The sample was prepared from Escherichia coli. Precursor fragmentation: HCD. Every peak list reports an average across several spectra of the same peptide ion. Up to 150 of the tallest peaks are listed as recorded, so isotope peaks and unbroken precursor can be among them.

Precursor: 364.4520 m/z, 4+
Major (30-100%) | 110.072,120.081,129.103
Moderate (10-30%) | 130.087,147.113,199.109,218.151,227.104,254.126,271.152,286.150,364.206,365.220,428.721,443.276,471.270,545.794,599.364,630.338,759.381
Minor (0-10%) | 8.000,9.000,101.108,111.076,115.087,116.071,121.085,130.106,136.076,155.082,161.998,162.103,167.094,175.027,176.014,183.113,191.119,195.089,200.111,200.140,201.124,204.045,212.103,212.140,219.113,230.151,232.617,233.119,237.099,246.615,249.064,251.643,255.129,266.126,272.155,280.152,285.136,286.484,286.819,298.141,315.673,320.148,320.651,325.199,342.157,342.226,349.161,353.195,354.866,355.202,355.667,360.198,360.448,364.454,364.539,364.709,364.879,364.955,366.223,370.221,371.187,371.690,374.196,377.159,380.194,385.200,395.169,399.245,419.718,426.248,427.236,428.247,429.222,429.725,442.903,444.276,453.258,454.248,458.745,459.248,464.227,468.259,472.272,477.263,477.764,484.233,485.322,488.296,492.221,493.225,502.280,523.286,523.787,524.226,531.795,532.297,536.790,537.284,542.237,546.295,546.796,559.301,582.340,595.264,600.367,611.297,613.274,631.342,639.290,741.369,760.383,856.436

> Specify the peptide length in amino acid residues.
13 residues long.

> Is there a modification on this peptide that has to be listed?
None to report.

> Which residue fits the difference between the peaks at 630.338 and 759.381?
The separation is 129.043, consistent with glutamate (E) at residue mass 129.043.

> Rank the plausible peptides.
1. NRVTKPEAGHFAK (near certain, 99%)

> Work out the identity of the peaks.
101.108 imm(K), 110.072 imm(H), 111.076 imm(H) 13C, 120.081 imm(F), 121.085 imm(F) 13C, 129.103 y1-H2O, 130.087 y1-NH3, 130.106 y1-H2O 13C, 147.113 y1, 167.094 internal GH-CO, 183.113 y3++, 191.119 internal FA-CO, 195.089 internal GH, 199.109 internal PE-CO, 200.111 internal PE-CO 13C, 200.140 y2-H2O, 201.124 y2-NH3, 212.140 internal TK-H2O, 218.151 y2, 219.113 internal FA, 227.104 internal PE, 230.151 internal TK, 251.643 y4++, 254.126 b2-NH3, 255.129 b2-NH3 13C, 266.126 internal AGH, 271.152 b2, 272.155 y10++++, 280.152 y5++, 285.136 internal HF, 286.150 y8+++, 286.484 y8+++ 13C, 286.819 y8+++ 13C2, 298.141 internal PEA, 315.673 y6++, 342.157 internal GHF, 342.226 a3, 353.195 b3-NH3, 355.202 internal KPE, 360.198 precursor-NH3++++, 360.448 precursor-NH3++++ 13C, 364.454 precursor++++, 364.709 precursor++++ 13C, 364.955 precursor++++ 13C2, 370.221 b3, 371.187 y7-H2O++, 371.690 y7-H2O++ 13C, 380.194 y7++, 395.169 internal EAGH, 419.718 y8-H2O++, 428.721 y8++, 429.222 y8++ 13C, 429.725 y8++ 13C2, 443.276 a4, 444.276 a4 13C, 453.258 b4-H2O, 468.259 b9-H2O++, 471.270 b4, 472.272 b4 13C, 477.263 b9++, 477.764 b9++ 13C, 485.322 internal RVTK, 492.221 internal PEAGH, 493.225 internal PEAGH 13C, 502.280 y4, 536.790 b10-H2O++, 537.284 b10-NH3++, 545.794 b10++, 546.295 b10++ 13C, 546.796 b10++ 13C2, 559.301 y5, 582.340 b5-NH3, 599.364 b5, 600.367 b5 13C, 630.338 y6, 631.342 y6 13C, 639.290 internal PEAGHF, 741.369 y7-H2O, 759.381 y7, 760.383 y7 13C, 856.436 y8